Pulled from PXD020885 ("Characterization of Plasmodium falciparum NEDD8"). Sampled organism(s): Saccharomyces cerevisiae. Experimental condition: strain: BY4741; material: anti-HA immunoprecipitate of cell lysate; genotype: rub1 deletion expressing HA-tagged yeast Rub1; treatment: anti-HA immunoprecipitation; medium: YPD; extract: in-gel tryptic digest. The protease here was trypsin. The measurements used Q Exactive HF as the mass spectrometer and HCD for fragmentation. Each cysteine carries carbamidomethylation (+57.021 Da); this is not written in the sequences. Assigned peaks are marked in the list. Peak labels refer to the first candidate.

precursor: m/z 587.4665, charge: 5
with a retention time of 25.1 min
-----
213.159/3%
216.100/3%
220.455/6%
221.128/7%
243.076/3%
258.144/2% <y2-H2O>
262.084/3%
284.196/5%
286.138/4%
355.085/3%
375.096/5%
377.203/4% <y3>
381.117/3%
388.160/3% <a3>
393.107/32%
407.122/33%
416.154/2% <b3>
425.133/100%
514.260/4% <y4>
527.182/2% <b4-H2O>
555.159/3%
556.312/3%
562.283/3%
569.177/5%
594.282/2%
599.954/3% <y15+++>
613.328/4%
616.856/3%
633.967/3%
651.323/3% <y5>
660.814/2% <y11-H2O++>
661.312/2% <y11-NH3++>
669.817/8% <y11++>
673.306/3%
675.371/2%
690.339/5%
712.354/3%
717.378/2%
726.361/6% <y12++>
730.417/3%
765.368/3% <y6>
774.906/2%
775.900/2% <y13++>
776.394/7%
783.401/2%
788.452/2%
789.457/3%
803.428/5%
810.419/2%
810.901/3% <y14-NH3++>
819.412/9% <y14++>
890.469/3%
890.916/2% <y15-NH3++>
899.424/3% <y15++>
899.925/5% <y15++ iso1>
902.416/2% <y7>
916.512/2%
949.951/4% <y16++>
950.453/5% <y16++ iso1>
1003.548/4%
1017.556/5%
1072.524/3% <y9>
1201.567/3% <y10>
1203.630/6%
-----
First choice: [Formyl]-SNWEAGNTFTCSVLHEGLHNHHTEK (50%) or S[Formyl]NWEAGNTFTCSVLHEGLHNHHTEK (25%) or SNWEAGNT[Formyl]FTCSVLHEGLHNHHTEK (5%)
Precursor neutral mass: 2932.296 Da